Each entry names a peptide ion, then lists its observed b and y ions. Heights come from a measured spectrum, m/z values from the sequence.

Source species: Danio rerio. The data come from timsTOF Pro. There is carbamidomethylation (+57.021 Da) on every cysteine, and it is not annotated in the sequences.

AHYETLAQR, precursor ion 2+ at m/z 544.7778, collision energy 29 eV
* 372.167,52% b3
* 374.215,79% y3
* 487.299,44% y4
* 501.209,72% b4
* 588.346,33% y5
* 602.257,100% b5
* 715.341,47% b6
* 717.389,63% y6
* 786.378,12% b7
* 880.452,77% y7
* 1017.511,51% y8

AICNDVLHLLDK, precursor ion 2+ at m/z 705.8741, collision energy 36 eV
* 262.140,13% y2
* 345.159,47% b3
* 375.224,31% y3
* 459.202,9% b4
* 488.308,100% y4
* 574.229,63% b5
* 625.367,82% y5
* 673.297,31% b6
* 738.451,55% y6
* 786.381,38% b7
* 837.519,20% y7
* 923.440,38% b8
* 952.546,56% y8
* 1036.524,8% b9
* 1066.589,8% y9
* 1149.609,25% b10
* 1226.620,41% y10

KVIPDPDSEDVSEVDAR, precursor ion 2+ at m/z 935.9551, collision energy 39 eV
* 246.156,19% y2
* 341.255,59% b3
* 438.307,88% b4
* 460.251,63% y4
* 553.334,100% b5
* 676.326,53% y6
* 775.394,41% y7
* 1106.496,34% y10
* 1318.576,61% y12
* 1433.603,19% y13
* 1530.655,39% y14

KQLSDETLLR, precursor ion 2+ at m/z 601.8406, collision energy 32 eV
* 257.161,50% b2
* 288.203,53% y2
* 370.245,79% b3
* 401.287,48% y3
* 457.277,33% b4
* 502.335,75% y4
* 572.304,41% b5
* 631.377,99% y5
* 701.346,33% b6
* 746.404,84% y6
* 802.394,19% b7
* 833.436,100% y7
* 915.478,24% b8
* 946.520,81% y8
* 1028.562,9% b9
* 1074.579,58% y9

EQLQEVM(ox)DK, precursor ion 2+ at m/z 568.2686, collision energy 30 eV
* 258.108,75% b2
* 262.140,62% y2
* 371.193,62% b3
* 409.175,89% y3
* 508.244,43% y4
* 637.286,100% y5
* 765.345,64% y6
* 878.429,51% y7
* 989.424,87% b8

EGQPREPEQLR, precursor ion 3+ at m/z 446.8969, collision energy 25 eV
* 288.203,49% y2
* 315.130,59% b3
* 416.262,27% y3
* 464.254,24% y7 2+
* 512.780,100% y8 2+
* 545.304,37% y4
* 568.284,53% b5
* 576.810,70% y9 2+
* 605.320,34% y10 2+
* 642.357,86% y5
* 923.422,47% b8

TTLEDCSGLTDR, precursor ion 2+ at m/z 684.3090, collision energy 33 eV
* 391.194,24% y3
* 445.229,56% b4
* 504.278,44% y4
* 560.256,35% b5
* 561.299,100% y5
* 648.331,46% y6
* 807.319,34% b7
* 808.362,62% y7
* 923.389,34% y8
* 1052.431,26% y9
* 1078.472,12% b10
* 1165.515,38% y10

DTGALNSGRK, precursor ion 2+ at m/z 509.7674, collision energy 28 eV
* 217.082,23% b2
* 274.103,17% b3
* 303.214,18% y2
* 345.140,22% b4
* 360.235,32% y3
* 447.267,32% y4
* 458.225,10% b5
* 561.310,100% y5
* 572.267,20% b6
* 659.299,5% b7
* 674.394,64% y6
* 745.432,10% y7
* 802.453,50% y8
* 903.501,4% y9

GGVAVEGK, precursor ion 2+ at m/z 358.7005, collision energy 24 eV
* 204.134,36% y2
* 214.119,64% b3
* 285.156,14% b4
* 333.177,47% y3
* 432.245,100% y4
* 503.282,60% y5
* 602.351,25% y6

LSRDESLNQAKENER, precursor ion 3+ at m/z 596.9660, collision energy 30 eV
* 301.151,34% b5 2+
* 338.175,52% y5 2+
* 418.204,69% y3
* 458.230,71% b8 2+
* 494.744,28% y8 2+
* 547.247,100% y4
* 594.802,38% y10 2+
* 601.294,24% b5
* 675.342,26% y5
* 688.326,28% b6
* 746.379,48% y6
* 801.410,46% b7
* 874.438,10% y7
* 915.453,23% b8
* 988.481,13% y8
* 1043.512,11% b9

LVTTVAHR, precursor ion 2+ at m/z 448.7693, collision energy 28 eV
* 312.178,48% y2
* 314.207,40% b3
* 383.215,63% y3
* 482.283,70% y4
* 583.331,100% y5
* 585.361,23% b6
* 684.379,94% y6
* 783.447,50% y7

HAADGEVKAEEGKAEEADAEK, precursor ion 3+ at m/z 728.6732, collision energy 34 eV
* 209.103,48% b2
* 276.155,66% y2
* 280.140,58% b3
* 347.193,54% y3
* 395.167,100% b4
* 396.175,35% y7 2+
* 440.220,94% b9 2+
* 462.219,35% y4
* 504.741,35% b10 2+
* 524.251,85% y10 2+
* 533.257,46% y5
* 569.262,68% b11 2+
* 581.231,76% b6
* 588.773,51% y11 2+
* 597.773,78% b12 2+
* 653.294,35% y12 2+
* 661.820,13% b13 2+
* 662.299,24% y6
* 680.300,41% b7
* 688.812,78% y13 2+
* 697.339,100% b14 2+
* 752.860,86% y14 2+
* 761.860,65% b15 2+
* 791.342,47% y7
* 802.394,59% y15 2+
* 808.395,92% b8
* 826.382,54% b16 2+
* 861.900,57% b17 2+
* 862.379,73% y8
* 879.432,11% b9
* 895.426,56% y17 2+
* 919.414,58% b18 2+
* 952.940,49% y18 2+
* 954.932,76% b19 2+
* 988.458,42% y19 2+
* 990.474,24% y9
* 1019.453,84% b20 2+
* 1023.977,46% y20 2+
* 1047.495,28% y10
* 1176.538,11% y11

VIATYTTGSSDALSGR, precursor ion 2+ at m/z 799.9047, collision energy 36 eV
* 213.160,15% b2
* 284.197,34% b3
* 319.172,35% y3
* 385.245,71% b4
* 432.257,46% y4
* 503.294,58% y5
* 548.308,54% b5
* 618.321,27% y6
* 649.356,43% b6
* 705.353,38% y7
* 750.403,12% b7
* 792.385,81% y8
* 807.425,26% b8
* 849.406,69% y9
* 894.457,11% b9
* 950.454,100% y10
* 1051.501,90% y11
* 1167.553,15% b12
* 1214.565,44% y12
* 1315.612,29% y13
* 1386.650,12% y14